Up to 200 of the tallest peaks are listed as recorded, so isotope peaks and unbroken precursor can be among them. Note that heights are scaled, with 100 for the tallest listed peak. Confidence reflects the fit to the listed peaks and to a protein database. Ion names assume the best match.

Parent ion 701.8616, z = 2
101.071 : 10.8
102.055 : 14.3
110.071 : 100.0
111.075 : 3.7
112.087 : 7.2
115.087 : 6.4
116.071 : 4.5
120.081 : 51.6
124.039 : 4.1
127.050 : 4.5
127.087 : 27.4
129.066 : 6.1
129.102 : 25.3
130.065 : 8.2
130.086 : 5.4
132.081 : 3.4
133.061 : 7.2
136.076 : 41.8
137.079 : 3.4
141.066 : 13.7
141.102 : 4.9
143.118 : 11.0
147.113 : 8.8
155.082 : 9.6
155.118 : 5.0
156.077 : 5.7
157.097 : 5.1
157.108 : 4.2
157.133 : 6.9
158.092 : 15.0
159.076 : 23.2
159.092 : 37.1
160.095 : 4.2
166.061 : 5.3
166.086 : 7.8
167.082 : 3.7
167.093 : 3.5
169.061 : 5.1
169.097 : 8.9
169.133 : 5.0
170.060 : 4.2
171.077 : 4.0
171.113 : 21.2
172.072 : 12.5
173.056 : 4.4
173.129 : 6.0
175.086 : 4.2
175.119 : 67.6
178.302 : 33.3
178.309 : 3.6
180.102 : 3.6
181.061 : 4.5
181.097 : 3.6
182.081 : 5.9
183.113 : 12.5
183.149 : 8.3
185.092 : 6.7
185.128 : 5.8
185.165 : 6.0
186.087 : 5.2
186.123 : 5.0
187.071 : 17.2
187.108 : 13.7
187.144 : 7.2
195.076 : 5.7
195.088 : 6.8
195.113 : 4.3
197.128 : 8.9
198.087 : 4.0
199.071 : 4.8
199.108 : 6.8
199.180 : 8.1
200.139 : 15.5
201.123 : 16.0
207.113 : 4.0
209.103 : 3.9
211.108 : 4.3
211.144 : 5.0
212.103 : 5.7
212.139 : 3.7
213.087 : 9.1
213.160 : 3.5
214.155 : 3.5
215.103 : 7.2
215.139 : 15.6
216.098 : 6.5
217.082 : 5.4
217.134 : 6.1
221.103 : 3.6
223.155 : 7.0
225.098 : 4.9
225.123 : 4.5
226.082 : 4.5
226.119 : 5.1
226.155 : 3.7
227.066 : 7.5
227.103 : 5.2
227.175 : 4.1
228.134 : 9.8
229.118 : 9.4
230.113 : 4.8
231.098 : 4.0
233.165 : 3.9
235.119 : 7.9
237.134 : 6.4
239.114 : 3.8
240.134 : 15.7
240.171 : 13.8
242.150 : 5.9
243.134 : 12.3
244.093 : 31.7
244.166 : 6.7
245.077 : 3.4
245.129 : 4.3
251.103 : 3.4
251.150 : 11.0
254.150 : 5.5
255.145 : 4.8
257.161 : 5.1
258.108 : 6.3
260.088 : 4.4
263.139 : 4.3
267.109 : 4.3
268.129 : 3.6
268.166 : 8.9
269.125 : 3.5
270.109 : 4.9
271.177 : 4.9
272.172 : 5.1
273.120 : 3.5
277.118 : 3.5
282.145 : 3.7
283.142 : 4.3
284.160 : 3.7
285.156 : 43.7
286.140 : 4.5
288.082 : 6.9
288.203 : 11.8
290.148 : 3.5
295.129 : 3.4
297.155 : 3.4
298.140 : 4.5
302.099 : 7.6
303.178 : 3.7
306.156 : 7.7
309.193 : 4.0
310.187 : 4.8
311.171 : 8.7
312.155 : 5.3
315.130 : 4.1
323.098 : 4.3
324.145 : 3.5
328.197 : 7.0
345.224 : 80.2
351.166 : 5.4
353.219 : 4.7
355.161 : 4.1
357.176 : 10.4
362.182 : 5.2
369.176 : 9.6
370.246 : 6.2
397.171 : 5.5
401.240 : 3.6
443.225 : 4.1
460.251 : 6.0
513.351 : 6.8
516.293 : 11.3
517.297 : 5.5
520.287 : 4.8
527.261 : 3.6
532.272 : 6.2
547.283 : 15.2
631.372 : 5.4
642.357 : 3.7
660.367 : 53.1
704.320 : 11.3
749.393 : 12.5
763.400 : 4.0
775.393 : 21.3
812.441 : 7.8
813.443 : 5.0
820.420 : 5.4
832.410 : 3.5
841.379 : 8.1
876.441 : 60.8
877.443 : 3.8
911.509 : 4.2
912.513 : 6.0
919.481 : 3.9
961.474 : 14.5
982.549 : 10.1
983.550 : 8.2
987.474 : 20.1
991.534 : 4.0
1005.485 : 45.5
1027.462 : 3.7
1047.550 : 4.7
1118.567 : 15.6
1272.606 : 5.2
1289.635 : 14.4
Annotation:
- y1+ +R, 175.12
- y2+ +L, 288.20
- y3+ +G, 345.22
- y4+ +D, 460.25
- y5+ +S, 547.28
- y6+ +L, 660.37
- y7+ +D, 775.39
- y8+ +T, 876.44
- y9+ +E, 1005.49
- y10+ +L, 1118.57
- y12+ +GN, 1289.64
- b2+ +IG, 171.11
- b3+ +N, 285.16
- y1-H2O+, 157.11
- y1-NH3+, 158.09
- y2-NH3+, 271.18
- y3-NH3+, 328.20
- y4-NH3+, 443.23
- y6-H2O+, 642.36
- y9-H2O+, 987.47
- y12-NH3+, 1272.61
- b3-NH3+, 268.13
- a2+, 143.12
- a3+, 257.16
- int SDG, 260.09
- int DGL, 286.14
- int NLE, 357.18
- imm(E), 102.06
- imm(R-NH3), 112.09
- y8+ M+1, 877.44
Candidate: IGNLETDLSDGLR, confident, 99%
Calculated mass: 1401.7100 Da; Cleavages seen: 12 of 12; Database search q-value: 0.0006; Source protein: Calponin-homology (CH) domain-containing protein (O3P69_012876, A0AAW0TUK1); Location: 55-67; Termini: one end was not made by the enzyme; Residues whose order the peaks leave open: none

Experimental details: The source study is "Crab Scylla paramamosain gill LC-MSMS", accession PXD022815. Derived from Scylla paramamosain. Label-free proteomics of mud crab gills to study responses to low (5 ppt) and high (33 ppt) salinity compared with 25 ppt control, after 6 hours and 10 days of exposure. Three individuals per group were sampled. enzyme=trypsin. These are HCD spectra acquired on Orbitrap Fusion Lumos.